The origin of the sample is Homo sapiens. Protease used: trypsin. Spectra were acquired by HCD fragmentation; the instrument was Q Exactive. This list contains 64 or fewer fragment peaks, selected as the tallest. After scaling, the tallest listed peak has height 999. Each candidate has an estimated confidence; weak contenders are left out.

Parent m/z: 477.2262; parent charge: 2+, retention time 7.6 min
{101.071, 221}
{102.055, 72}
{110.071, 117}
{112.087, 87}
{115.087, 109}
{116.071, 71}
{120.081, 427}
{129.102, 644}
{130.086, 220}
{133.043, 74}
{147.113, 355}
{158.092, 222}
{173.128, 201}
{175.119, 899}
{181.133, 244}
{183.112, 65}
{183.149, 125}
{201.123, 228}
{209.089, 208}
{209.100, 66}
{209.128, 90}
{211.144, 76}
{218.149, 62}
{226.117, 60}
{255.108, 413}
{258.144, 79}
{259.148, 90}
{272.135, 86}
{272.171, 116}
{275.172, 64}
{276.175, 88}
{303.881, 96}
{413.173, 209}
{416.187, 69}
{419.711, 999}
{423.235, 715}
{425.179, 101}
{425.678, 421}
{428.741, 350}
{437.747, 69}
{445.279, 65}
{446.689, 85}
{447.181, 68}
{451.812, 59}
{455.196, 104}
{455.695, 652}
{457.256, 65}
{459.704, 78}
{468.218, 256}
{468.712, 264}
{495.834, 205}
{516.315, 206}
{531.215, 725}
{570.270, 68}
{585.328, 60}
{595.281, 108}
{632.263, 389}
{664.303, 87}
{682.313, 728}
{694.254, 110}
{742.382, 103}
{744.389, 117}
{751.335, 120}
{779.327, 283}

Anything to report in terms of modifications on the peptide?
Negative.

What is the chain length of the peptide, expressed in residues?
It has 8 residues.

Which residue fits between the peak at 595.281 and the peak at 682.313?
The interval measures 87.032 and matches serine (S), residue mass 87.032.

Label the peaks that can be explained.
y1 +R at 175.119 | y3 +TF at 423.235 | y5 +GD at 595.281 | y6 +S at 682.313 | y7++ +R at 419.711 | b2 +DR at 272.135 | b4 +SG at 416.187 | b5 +D at 531.215 | b6 +T at 632.263 | b7 +F at 779.327 | y1-NH3 at 158.092 | y6-H2O at 664.303 | b2-NH3 at 255.108 | a7 at 751.335 | precursor-H2O++ at 468.218 | precursor-NH3++ at 468.712 | Imm-R-NH3 at 112.087 | Imm-F at 120.081

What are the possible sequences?
DRSGDTFR
Posterior probability: 0.99